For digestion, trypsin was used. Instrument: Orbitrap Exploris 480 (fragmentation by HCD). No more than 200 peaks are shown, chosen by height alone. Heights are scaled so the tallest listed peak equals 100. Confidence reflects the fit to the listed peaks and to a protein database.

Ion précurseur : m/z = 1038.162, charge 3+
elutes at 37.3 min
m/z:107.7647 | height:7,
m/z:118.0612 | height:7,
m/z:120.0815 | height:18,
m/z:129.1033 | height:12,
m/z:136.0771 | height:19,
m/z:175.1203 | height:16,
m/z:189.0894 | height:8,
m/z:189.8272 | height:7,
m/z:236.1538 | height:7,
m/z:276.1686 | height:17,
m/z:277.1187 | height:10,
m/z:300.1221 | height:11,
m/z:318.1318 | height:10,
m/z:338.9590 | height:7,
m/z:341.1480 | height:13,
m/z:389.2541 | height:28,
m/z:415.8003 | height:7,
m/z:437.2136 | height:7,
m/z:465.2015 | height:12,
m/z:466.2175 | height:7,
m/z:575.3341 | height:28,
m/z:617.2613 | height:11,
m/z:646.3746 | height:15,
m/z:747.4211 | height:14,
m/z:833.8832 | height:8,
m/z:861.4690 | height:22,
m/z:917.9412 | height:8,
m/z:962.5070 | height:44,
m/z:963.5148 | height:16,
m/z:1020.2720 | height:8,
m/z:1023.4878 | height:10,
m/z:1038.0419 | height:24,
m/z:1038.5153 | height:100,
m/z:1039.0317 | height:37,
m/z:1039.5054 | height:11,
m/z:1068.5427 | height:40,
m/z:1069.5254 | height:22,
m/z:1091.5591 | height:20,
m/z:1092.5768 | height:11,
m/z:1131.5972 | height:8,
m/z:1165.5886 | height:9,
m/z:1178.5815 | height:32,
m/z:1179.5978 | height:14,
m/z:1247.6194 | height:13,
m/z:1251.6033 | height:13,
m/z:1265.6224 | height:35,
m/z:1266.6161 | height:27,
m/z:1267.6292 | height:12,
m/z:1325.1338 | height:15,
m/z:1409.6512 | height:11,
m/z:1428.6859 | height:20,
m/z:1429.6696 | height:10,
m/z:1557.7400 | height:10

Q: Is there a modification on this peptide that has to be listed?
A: The answer is no.

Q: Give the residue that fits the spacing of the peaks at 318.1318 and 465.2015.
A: The spacing of 147.0697 matches phenylalanine (F), whose residue mass is 147.0684.

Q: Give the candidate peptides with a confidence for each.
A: TSEFFAGTKVPENFEYSSETNTAWLTR 0.99

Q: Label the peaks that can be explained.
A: 120.0815 F immonium | 136.0771 Y immonium | 175.1203 y1 | 189.0894 b2 | 276.1686 y2 | 277.1187 internal EF | 300.1221 b3-H2O | 318.1318 b3 | 341.1480 internal PEN | 389.2541 y3 | 465.2015 b4 | 575.3341 y4 | 617.2613 internal PENFE | 646.3746 y5 | 747.4211 y6 | 861.4690 y7 | 962.5070 y8 | 963.5148 y8 isotope | 1068.5427 b10 | 1091.5591 y9 | 1165.5886 b11 | 1178.5815 y10 | 1247.6194 y11-H2O | 1265.6224 y11 | 1266.6161 y11 isotope | 1267.6292 y11 2nd isotope | 1428.6859 y12 | 1557.7400 y13

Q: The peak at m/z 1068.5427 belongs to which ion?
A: m/z 1068.5427 is b10: the first 10 residues (TSEFFAGTKV), charge 1+.